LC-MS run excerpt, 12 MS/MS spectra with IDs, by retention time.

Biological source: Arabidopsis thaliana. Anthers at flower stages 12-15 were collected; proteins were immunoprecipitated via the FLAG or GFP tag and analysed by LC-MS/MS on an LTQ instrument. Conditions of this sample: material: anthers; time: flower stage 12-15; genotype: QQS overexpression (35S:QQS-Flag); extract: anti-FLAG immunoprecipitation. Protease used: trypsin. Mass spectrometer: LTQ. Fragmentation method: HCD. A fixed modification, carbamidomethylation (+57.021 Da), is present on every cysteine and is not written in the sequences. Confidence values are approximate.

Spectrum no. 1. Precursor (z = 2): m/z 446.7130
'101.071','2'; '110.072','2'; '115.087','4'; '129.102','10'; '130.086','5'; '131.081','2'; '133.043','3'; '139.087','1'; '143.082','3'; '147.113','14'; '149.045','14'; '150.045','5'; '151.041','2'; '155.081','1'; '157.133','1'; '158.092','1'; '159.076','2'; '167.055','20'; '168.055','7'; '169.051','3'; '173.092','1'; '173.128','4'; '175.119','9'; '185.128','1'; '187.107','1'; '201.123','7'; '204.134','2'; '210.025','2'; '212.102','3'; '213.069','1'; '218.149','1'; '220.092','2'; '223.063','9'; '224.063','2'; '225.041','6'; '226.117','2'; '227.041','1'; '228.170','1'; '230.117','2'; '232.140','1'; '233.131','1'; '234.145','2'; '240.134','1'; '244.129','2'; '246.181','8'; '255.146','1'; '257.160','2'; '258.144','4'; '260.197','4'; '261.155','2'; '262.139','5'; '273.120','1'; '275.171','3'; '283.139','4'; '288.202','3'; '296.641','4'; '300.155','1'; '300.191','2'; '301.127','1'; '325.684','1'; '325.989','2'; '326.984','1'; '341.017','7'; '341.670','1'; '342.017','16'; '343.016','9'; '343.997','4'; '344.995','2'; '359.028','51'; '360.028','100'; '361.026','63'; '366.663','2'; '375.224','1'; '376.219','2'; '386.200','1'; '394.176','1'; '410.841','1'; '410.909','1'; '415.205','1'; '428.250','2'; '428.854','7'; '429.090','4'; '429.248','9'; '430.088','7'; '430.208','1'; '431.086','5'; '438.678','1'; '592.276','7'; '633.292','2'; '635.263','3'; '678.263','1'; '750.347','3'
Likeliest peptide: AASAPTCSK (0.90)
Intensity explained: 12%
Ion assignments:
a2: 115.087
y1-H2O: 129.102
y1-NH3: 130.086
immonium C(cam): 133.043
b2: 143.082
y1: 147.113
b3-H2O: 212.102
b3: 230.117
y2: 234.145
b4-H2O: 283.139
y5++: 296.641
y3: 394.176
y5: 592.276
y7: 750.347

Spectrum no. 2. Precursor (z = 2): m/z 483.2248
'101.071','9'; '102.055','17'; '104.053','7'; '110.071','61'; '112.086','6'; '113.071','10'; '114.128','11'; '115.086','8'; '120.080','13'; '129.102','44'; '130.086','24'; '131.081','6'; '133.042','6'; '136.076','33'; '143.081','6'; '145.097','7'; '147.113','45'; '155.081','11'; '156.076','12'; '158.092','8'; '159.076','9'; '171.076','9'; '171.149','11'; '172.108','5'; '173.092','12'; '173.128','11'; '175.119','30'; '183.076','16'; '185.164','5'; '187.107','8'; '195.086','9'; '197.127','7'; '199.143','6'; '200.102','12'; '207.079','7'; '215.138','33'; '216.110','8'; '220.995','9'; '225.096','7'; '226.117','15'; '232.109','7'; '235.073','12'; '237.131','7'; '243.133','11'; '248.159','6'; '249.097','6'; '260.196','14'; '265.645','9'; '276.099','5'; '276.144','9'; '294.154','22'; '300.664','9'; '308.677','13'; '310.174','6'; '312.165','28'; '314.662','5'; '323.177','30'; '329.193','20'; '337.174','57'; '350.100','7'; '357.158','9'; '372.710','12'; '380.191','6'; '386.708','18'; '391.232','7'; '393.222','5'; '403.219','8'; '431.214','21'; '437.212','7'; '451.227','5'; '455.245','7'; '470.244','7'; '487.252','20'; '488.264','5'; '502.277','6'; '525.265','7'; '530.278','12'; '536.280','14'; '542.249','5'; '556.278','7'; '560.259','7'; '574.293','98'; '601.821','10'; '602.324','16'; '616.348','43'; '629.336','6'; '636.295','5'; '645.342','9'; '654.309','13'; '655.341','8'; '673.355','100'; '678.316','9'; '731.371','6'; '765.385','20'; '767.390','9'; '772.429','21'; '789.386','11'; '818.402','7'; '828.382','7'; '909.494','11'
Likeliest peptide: M[+15.9949]SDPQMIK (0.90)
Intensity explained: 18%
Ion assignments:
immonium Q: 101.071
immonium M: 104.053
y1-H2O: 129.102
y1-NH3: 130.086
y1: 147.113
b2-CH4SO: 171.076
a2: 207.079
b2: 235.073
y2: 260.196
y5++: 308.677
b3: 350.100
y3: 391.232
precursor-CH4SO++: 451.227
y5: 616.348
y6: 731.371
y7: 818.402
Probably mixed in: LEHGVHVVSGTPGR, charge 3, m/z 482.26; its peaks: y1 175.119, b2 243.133, y3 329.193, b3 380.191, b4 437.212, b5 536.280, y6 574.293, y8 772.429

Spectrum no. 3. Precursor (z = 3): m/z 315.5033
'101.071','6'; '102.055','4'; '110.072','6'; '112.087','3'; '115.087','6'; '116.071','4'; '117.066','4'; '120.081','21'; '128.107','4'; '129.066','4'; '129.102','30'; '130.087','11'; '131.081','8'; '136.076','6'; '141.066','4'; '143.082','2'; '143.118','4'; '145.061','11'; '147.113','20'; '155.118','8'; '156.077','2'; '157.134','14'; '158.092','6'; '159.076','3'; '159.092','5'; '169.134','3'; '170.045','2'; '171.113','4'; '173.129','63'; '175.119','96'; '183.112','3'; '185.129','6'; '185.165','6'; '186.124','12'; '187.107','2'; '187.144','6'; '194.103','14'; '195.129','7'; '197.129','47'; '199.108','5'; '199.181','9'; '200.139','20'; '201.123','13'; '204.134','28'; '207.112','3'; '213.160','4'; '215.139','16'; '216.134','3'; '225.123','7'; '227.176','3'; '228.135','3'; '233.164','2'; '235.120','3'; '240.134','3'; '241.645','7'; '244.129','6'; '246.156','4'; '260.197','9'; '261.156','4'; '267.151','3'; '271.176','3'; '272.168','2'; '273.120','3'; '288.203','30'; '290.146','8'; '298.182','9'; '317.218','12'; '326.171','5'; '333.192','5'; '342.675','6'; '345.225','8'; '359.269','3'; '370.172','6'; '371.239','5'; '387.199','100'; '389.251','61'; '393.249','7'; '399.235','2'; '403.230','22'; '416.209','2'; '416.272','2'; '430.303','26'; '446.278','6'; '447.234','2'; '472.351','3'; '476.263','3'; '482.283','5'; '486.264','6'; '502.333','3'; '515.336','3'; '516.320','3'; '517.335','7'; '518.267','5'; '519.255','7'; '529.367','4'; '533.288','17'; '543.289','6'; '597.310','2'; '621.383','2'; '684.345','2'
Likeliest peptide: LFSDHVAR (0.95)
Intensity explained: 17%
Ion assignments:
immonium H: 110.072
immonium R-NH3: 112.087
immonium F: 120.081
y1-NH3: 158.092
y1: 175.119
a2: 233.164
y4++: 241.645
y2: 246.156
b2: 261.156
y6++: 342.675
y3: 345.225
y7++: 416.209
y4: 482.283
y5: 597.310
y6: 684.345

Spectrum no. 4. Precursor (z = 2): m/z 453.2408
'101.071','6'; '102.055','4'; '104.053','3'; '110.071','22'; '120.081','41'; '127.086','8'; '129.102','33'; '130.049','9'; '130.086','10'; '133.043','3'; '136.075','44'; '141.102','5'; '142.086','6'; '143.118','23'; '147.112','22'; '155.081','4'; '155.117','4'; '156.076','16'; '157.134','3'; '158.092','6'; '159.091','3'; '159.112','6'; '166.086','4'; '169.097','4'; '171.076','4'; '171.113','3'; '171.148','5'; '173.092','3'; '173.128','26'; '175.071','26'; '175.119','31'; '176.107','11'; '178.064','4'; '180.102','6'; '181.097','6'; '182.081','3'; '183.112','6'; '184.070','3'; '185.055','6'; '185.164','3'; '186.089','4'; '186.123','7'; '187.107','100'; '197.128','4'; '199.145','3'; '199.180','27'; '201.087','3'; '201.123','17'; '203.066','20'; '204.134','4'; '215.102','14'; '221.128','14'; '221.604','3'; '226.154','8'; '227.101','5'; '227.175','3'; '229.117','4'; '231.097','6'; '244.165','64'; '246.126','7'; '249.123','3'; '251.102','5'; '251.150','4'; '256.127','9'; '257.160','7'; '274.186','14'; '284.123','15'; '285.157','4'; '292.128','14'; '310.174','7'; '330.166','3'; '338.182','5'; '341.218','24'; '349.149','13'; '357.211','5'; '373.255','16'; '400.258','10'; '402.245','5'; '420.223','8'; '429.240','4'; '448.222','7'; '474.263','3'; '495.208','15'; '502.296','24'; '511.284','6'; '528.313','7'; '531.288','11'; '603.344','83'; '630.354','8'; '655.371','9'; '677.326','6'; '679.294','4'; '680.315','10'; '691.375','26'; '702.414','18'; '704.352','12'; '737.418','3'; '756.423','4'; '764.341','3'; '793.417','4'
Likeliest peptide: DVYQGVPK (0.90)
Intensity explained: 31%
Ion assignments:
immonium Q: 101.071
y1-H2O: 129.102
y1-NH3: 130.086
immonium Y: 136.075
y1: 147.112
a2: 187.107
b2: 215.102
y2-H2O: 226.154
y2: 244.165
int(QGV): 285.157
int(YQG): 349.149
y4: 400.258
int(VYQG): 448.222
y5-NH3: 511.284
y5: 528.313
y6: 691.375
Probably mixed in: DSVTEVVR, charge 2, m/z 452.74; its peaks: y1 175.119, b2 203.066, y2 274.186, y3 373.255, y4 502.296, y5 603.344, y6 702.414

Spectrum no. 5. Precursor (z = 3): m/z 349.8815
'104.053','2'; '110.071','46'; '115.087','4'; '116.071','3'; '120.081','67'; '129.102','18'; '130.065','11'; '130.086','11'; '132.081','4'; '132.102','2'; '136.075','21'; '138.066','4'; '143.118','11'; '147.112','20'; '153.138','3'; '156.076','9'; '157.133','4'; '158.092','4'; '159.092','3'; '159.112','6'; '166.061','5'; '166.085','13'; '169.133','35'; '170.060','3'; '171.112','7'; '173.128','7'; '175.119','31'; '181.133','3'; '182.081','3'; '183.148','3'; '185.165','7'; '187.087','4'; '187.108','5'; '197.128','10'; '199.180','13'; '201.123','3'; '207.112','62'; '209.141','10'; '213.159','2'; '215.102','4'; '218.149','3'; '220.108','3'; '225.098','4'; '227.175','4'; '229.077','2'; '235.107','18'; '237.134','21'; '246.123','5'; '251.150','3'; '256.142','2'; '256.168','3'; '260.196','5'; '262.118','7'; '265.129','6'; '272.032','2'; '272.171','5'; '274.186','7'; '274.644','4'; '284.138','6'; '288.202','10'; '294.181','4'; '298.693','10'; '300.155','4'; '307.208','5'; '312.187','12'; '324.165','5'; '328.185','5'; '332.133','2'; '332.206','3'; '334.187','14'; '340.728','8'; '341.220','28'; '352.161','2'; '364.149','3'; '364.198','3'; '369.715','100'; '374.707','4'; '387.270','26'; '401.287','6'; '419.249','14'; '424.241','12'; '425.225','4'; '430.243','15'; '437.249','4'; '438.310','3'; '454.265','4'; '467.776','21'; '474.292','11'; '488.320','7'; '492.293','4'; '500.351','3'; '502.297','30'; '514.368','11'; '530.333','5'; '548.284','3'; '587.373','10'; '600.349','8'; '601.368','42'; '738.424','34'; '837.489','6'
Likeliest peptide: IPVHVDLVR (0.99)
Intensity explained: 36%
Ion assignments:
immonium H: 110.071
y1-NH3: 158.092
y1: 175.119
a2: 183.148
y2: 274.186
y8+++: 312.187
int(VDL): 328.185
int(PVH): 334.187
int(HVD): 352.161
y6++: 369.715
y3: 387.270
y7++: 419.249
y8++: 467.776
y4: 502.297
int(PVHVD): 548.284
y5: 601.368
y6: 738.424
y7: 837.489

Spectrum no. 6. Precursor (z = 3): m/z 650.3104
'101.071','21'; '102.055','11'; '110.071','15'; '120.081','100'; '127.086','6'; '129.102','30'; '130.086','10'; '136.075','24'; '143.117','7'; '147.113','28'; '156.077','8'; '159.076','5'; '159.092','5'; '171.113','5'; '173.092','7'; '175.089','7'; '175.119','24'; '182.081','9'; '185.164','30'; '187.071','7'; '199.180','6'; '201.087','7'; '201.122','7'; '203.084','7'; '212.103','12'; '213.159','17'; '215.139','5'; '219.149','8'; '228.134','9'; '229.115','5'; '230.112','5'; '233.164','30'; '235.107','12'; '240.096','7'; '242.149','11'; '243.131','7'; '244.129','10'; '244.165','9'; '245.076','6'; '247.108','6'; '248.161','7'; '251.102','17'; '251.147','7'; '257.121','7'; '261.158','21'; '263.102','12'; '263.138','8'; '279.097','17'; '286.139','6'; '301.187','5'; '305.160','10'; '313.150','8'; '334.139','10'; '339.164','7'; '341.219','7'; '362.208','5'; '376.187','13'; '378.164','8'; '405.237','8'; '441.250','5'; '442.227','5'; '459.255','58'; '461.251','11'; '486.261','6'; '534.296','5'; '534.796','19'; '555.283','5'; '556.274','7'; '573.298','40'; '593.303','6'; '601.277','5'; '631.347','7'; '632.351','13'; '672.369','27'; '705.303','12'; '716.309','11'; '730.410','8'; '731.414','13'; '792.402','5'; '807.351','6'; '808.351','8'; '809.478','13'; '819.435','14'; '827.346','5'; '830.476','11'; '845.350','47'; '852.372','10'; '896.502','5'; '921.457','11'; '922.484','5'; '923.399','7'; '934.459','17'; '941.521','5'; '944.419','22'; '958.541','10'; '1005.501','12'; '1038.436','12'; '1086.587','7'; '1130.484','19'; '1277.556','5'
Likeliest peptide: KLEDDDEVADFVNPNTK (0.99)
Intensity explained: 43%
Ion assignments:
immonium E: 102.055
immonium F: 120.081
y1-H2O: 129.102
y1-NH3: 130.086
y1: 147.113
y3-NH3++: 173.092
y2: 248.161
int(VAD): 286.139
int(PNT): 313.150
int(ADF): 334.139
y3: 362.208
y4-H2O: 441.250
y4-NH3: 442.227
y4: 459.255
b4: 486.261
y5-H2O: 555.283
y5-NH3: 556.274
y5: 573.298
b5: 601.277
y6: 672.369
b6: 716.309
y7: 819.435
b7-H2O: 827.346
b7: 845.350
y8: 934.459
b8: 944.419
y9: 1005.501
b10: 1130.484
b11: 1277.556

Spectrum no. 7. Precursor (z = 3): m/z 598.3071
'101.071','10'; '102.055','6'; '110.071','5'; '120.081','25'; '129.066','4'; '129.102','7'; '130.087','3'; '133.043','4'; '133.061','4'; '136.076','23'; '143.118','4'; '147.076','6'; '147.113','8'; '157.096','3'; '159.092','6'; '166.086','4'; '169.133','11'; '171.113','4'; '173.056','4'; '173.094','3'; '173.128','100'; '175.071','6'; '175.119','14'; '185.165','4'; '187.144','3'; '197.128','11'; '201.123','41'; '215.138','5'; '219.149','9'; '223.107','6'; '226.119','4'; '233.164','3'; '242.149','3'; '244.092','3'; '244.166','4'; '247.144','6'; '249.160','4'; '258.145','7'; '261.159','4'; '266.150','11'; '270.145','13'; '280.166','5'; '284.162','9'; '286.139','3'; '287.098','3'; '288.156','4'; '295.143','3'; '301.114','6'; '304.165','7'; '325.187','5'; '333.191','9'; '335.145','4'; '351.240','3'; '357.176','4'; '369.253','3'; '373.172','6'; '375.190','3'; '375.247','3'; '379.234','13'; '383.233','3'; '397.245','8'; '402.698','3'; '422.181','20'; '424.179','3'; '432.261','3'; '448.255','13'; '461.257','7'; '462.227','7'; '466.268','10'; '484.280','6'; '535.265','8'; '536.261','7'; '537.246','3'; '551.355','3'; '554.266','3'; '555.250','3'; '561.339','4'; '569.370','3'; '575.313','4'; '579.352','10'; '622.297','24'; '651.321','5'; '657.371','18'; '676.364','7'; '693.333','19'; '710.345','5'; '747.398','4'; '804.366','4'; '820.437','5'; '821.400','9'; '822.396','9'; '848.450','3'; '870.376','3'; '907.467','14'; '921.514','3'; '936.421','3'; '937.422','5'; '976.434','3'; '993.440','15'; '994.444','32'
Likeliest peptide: VFGVAPGSTETATLEASR (0.90)
Intensity explained: 14%
Ion assignments:
immonium E: 102.055
immonium F: 120.081
y1: 175.119
a2: 219.149
y4-NH3++: 223.107
b2: 247.144
y5++: 288.156
b3: 304.165
y3: 333.191
y4: 462.227
y5: 575.313
y13-H2O++: 651.321
y6: 676.364
y7: 747.398
y8: 848.450
Probably mixed in: SSISYPQVWK, charge 2, m/z 597.81; its peaks: y1 147.113, b2 175.071, b4 375.190, y3 432.261, y5 657.371, y6 820.437, y7 907.467

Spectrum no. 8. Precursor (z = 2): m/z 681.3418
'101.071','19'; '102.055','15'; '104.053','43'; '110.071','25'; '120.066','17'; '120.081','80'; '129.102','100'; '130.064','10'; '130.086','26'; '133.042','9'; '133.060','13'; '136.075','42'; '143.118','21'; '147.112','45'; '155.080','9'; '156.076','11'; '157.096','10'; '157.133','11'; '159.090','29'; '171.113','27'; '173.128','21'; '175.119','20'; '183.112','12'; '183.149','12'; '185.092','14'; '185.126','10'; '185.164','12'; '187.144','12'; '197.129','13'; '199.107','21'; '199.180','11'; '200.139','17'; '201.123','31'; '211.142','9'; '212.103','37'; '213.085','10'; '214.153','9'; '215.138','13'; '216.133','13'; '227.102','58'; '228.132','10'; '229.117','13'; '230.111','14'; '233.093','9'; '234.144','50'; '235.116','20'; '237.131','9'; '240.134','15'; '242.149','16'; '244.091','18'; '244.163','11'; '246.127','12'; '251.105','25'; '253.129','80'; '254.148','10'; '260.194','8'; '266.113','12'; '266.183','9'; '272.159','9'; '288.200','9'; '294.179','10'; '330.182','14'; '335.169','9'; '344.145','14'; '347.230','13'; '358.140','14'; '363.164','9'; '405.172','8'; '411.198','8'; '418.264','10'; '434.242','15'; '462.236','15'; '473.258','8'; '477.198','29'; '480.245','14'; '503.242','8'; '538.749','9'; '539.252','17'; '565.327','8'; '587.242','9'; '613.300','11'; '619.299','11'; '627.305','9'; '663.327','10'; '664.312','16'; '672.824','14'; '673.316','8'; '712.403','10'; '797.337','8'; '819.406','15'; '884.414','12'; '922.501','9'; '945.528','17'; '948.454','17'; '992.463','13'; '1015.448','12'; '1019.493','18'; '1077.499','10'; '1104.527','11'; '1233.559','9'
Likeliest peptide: KEDNYFFALSK (0.99)
Intensity explained: 28%
Ion assignments:
immonium E: 102.055
immonium F: 120.081
y1-H2O: 129.102
y1-NH3: 130.086
immonium Y: 136.075
y1: 147.112
y2-H2O: 216.133
y2: 234.144
b2-H2O: 240.134
int(ALS-H2O): 254.148
int(ALS): 272.159
y3: 347.230
y4: 418.264
y5: 565.327
precursor-NH3++: 672.824
y6: 712.403
b6: 797.337
b8: 1015.448
y9: 1104.527
y10: 1233.559

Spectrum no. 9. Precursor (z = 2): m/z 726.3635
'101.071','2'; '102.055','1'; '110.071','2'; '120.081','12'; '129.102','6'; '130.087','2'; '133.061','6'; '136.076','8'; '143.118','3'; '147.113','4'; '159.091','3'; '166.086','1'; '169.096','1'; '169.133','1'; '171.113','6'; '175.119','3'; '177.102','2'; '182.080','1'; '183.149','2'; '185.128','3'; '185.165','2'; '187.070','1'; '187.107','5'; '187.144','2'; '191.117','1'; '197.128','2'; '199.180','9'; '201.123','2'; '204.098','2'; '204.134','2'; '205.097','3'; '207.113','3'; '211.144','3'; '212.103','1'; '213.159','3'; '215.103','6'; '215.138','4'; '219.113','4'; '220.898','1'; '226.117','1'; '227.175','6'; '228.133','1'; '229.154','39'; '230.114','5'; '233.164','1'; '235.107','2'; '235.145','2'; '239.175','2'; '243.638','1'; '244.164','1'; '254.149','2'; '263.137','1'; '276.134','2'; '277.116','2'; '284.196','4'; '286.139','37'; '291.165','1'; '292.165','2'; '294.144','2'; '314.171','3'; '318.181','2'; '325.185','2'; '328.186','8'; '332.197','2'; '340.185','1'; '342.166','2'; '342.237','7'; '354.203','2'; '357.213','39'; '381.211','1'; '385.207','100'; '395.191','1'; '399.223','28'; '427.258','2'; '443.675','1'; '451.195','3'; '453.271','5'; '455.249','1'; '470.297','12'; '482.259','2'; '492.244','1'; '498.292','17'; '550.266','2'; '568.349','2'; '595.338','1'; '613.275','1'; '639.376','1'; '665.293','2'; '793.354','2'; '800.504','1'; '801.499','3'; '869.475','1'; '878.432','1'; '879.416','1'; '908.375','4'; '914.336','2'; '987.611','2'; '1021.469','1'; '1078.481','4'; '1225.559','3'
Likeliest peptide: LLFGLDQDVCSGK (0.90)
Intensity explained: 14%
Ion assignments:
immonium Q: 101.071
immonium F: 120.081
y1-H2O: 129.102
y1-NH3: 130.087
y1: 147.113
y2-NH3: 187.107
a2: 199.180
y2: 204.134
b2: 227.175
y3: 291.165
y4: 451.195
y5: 550.266
y11++: 613.275
y6: 665.293
y7: 793.354
y8: 908.375
y9: 1021.469
y10: 1078.481
y11: 1225.559

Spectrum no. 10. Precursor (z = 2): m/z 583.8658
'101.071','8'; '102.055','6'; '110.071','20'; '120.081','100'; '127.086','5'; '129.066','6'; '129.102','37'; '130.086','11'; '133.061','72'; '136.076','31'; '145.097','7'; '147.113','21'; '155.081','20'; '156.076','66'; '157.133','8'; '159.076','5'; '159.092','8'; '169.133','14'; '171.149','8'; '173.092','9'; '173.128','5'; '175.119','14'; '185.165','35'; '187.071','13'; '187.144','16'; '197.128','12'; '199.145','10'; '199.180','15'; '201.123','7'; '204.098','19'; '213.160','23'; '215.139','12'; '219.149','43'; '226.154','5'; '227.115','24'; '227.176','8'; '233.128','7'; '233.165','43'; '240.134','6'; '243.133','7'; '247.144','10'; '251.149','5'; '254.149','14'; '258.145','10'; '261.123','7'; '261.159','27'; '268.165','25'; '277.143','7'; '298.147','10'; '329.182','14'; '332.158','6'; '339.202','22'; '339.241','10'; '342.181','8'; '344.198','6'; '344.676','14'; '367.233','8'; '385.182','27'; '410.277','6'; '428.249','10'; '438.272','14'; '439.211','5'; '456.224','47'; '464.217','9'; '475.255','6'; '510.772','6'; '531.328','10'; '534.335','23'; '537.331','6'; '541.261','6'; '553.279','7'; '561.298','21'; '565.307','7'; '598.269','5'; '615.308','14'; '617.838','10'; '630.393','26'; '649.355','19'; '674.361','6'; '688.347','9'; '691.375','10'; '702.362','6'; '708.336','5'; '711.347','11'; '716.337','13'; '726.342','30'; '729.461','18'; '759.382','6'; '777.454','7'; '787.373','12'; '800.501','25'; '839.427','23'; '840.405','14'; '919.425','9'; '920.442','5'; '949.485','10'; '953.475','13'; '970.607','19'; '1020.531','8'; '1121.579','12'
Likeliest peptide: VPGLAVVIVGSR (0.90)
Intensity explained: 14%
Ion assignments:
a2: 169.133
y1: 175.119
b2: 197.128
a3: 226.154
b3: 254.149
a4: 339.241
b4: 367.233
a5: 410.277
b5: 438.272
y5: 531.328
y11++: 534.335
b6: 537.331
y6: 630.393
y7: 729.461
y8: 800.501
y10: 970.607
Probably mixed in: KPAEDGQLIFLTAGDKPLYEK, charge 4, m/z 584.06; its peaks: y1 147.113, b5 541.261, y5 649.355, b7 726.342, y6 777.454, b8 839.427, y9 1020.531, y10 1121.579

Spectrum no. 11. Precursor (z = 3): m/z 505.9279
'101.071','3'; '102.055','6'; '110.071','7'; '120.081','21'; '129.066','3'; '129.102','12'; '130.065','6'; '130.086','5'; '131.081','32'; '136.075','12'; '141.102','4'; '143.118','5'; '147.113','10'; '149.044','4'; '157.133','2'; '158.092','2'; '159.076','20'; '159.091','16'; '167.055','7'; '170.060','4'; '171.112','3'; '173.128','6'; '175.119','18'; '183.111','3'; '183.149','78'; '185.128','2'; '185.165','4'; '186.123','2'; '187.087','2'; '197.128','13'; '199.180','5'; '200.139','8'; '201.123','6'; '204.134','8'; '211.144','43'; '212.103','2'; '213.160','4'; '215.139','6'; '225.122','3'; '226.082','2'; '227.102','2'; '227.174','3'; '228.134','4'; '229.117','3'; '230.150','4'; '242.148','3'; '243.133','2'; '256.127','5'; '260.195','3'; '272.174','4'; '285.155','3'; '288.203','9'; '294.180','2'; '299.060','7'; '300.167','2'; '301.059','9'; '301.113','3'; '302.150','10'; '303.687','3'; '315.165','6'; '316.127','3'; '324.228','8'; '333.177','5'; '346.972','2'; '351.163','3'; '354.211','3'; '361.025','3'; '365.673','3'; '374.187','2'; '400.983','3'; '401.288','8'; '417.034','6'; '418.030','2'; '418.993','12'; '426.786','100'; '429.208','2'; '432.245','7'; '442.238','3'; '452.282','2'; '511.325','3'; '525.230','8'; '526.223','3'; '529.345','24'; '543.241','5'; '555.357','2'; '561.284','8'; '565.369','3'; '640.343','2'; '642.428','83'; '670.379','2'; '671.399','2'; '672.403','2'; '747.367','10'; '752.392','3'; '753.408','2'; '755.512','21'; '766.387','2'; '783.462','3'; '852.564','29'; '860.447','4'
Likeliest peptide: EIENGILWEVEGK (0.90)
Intensity explained: 15%
Ion assignments:
a1: 102.055
y1-H2O: 129.102
y1-NH3: 130.086
y1: 147.113
immonium W: 159.091
y2-H2O: 186.123
y2: 204.134
a2: 215.139
b2-H2O: 225.122
b2: 243.133
y3-H2O: 315.165
y3: 333.177
y6-NH3++: 365.673
y6++: 374.187
y4: 432.245
b5-H2O: 525.230
b5: 543.241
y5: 561.284
y6: 747.367
y7: 860.447

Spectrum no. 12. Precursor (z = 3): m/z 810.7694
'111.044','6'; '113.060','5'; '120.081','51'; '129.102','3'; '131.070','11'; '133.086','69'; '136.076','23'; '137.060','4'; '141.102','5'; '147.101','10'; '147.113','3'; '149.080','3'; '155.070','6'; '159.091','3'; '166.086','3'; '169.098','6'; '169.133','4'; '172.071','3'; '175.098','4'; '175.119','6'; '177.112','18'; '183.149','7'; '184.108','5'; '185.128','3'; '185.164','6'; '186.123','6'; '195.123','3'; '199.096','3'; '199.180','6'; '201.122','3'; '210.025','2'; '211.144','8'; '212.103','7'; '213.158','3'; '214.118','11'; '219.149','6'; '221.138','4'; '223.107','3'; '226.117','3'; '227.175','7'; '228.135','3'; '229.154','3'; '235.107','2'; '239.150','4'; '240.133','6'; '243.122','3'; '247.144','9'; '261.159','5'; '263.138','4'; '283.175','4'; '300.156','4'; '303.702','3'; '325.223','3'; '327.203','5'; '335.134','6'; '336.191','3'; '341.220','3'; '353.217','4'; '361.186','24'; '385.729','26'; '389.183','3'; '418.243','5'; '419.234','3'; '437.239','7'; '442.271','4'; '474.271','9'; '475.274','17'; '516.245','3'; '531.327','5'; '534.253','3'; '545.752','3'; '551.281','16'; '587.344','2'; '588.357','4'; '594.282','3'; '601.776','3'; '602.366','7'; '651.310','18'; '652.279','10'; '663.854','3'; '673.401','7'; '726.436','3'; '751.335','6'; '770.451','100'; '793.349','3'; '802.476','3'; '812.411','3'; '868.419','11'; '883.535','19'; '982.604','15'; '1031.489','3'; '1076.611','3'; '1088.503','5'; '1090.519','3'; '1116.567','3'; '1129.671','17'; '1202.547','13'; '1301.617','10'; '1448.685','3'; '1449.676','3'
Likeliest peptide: NPPLEPGYYGNVFVIPAAIATAR (0.99)
Intensity explained: 59%
Ion assignments:
immonium F: 120.081
immonium Y: 136.076
int(PA-CO): 141.102
int(PA): 169.098
int(GN): 172.071
y1: 175.119
int(PL-CO): 183.149
a2: 184.108
int(AI): 185.128
int(VI-CO): 185.164
int(NV-CO): 186.123
int(PL): 211.144
b2: 212.103
int(VI): 213.158
int(NV): 214.118
int(VF-CO): 219.149
int(PAA): 240.133
int(VF): 247.144
int(AAIA): 327.203
int(YGN): 335.134
int(IPAA): 353.217
int(NVF): 361.186
y8++: 385.729
y4: 418.243
int(PPLE): 437.239
y9++: 442.271
y5: 531.327
b5-NH3: 534.253
b5: 551.281
y6: 602.366
y7: 673.401
y8: 770.451
b8: 868.419
y9: 883.535
y10: 982.604
b9: 1031.489
b10: 1088.503
y11: 1129.671
b11: 1202.547
b12: 1301.617
b13: 1448.685